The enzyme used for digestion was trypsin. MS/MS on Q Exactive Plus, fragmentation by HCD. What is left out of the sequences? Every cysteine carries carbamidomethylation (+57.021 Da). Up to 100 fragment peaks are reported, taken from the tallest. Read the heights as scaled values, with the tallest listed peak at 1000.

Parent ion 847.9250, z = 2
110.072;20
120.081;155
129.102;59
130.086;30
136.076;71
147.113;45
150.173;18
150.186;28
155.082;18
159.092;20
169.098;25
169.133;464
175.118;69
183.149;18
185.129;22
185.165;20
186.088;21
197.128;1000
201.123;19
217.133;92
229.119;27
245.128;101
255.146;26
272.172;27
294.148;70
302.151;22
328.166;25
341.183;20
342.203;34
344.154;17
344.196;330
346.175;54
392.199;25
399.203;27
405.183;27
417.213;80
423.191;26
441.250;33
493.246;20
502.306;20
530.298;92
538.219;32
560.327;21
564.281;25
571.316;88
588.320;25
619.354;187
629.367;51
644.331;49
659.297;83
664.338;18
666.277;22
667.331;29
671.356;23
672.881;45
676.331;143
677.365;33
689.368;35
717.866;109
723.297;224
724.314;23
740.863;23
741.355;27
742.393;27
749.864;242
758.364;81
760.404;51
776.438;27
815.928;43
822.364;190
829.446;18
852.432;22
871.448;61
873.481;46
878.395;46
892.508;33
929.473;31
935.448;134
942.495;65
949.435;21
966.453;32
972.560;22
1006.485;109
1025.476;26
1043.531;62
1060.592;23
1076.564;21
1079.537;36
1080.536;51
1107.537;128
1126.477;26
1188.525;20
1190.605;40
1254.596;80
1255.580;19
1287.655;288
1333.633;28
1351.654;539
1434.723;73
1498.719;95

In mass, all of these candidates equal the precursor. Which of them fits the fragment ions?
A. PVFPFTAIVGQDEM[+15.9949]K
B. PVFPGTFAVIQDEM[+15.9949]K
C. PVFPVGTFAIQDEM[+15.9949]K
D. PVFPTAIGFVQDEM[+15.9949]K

A, that is, PVFPFTAIVGQDEM[+15.9949]K.

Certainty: confident, 99%
Fragment assignments:
| m/z | ion |
|---|---|
| 120.081 | imm(F) |
| 129.102 | y1-H2O |
| 130.086 | y1-NH3 |
| 147.113 | y1 |
| 169.133 | a2 |
| 185.129 | internal AI |
| 186.088 | internal GQ |
| 197.128 | b2 |
| 217.133 | internal FP-CO |
| 245.128 | internal FP |
| 294.148 | y2 |
| 328.166 | internal PFT-H2O |
| 344.196 | b3 |
| 346.175 | internal PFT |
| 392.199 | internal FPF |
| 405.183 | y3-H2O |
| 417.213 | internal PFTA |
| 423.191 | y3 |
| 441.250 | b4 |
| 493.246 | internal FPFT |
| 530.298 | internal PFTAI |
| 538.219 | y4 |
| 588.320 | b5 |
| 629.367 | internal PFTAIV |
| 644.331 | y12-CH4SO²⁺ |
| 659.297 | y6-CH4SO |
| 666.277 | y5 |
| 667.331 | y12-H2O²⁺ |
| 671.356 | b6-H2O |
| 676.331 | y12²⁺ |
| 689.368 | b6 |
| 717.866 | y13-CH4SO²⁺ |
| 723.297 | y6 |
| 740.863 | y13-H2O²⁺ |
| 741.355 | y13-NH3²⁺ |
| 742.393 | b7-H2O |
| 749.864 | y13²⁺ |
| 758.364 | y7-CH4SO |
| 760.404 | b7 |
| 815.928 | precursor-CH4SO²⁺ |
| 822.364 | y7 |
| 871.448 | y8-CH4SO |
| 873.481 | b8 |
| 935.448 | y8 |
| 972.560 | b9 |
| 1006.485 | y9 |
| 1043.531 | y10-CH4SO |
| 1107.537 | y10 |
| 1190.605 | y11-CH4SO |
| 1254.596 | y11 |
| 1287.655 | y12-CH4SO |
| 1333.633 | y12-H2O |
| 1351.654 | y12 |
| 1434.723 | y13-CH4SO |
| 1498.719 | y13 |